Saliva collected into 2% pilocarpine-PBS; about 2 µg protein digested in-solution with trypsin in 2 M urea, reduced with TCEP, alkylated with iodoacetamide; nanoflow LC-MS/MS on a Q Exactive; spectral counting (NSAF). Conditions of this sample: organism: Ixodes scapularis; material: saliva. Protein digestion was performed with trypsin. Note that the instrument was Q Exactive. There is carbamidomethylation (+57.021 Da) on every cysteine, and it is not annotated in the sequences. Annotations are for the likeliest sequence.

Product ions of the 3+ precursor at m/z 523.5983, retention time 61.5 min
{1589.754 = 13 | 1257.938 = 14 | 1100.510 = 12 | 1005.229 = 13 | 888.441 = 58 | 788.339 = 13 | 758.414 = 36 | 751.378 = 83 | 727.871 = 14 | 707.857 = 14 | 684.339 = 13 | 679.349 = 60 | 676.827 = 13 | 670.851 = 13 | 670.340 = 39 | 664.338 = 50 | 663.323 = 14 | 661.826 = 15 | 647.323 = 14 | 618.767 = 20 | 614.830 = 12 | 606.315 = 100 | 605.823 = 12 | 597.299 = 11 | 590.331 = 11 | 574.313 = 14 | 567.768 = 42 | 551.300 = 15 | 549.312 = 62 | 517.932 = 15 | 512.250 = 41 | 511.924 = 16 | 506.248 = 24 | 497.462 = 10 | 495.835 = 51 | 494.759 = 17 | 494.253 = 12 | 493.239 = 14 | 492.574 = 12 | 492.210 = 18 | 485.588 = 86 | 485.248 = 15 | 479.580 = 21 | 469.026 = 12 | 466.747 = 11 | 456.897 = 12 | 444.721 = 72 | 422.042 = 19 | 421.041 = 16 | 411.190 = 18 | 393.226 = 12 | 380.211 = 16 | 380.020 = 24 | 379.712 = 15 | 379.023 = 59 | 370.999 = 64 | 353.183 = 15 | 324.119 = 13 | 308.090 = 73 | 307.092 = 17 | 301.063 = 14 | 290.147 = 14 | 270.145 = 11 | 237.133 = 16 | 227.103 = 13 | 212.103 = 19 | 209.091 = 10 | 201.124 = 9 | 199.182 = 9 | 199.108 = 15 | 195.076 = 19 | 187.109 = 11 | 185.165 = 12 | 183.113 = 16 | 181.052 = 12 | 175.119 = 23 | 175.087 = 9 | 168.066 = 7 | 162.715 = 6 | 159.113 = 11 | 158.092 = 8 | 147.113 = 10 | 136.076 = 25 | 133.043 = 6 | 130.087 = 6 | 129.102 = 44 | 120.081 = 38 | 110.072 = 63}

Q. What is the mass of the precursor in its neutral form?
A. That works out to 1567.773 Da: (m/z − 1.00728) × 3.

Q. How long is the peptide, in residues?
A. 14 residues.

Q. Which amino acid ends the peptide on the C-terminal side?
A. Arginine, i.e. R.

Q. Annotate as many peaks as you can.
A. immonium H 110.07, immonium F 120.08, y1-NH3 158.09, y1 175.12, b2-NH3 195.08, b2 212.10, b3-NH3 324.12, y3 393.23, y8^2 444.72, y9-H2O^2 485.25, y13^3 485.59, y9^2 494.25, precursor-NH3^3 517.93, y5 549.31, y11-H2O^2 605.82, y11-NH3^2 606.32, y11^2 614.83, y6-NH3 647.32, y6 664.34, y12-H2O^2 670.34, y12^2 679.35, y13^2 727.87, y7 751.38, y8 888.44

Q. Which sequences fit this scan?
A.
#1 NPEQLVHSN[Deamidated]GVAFR - 0.99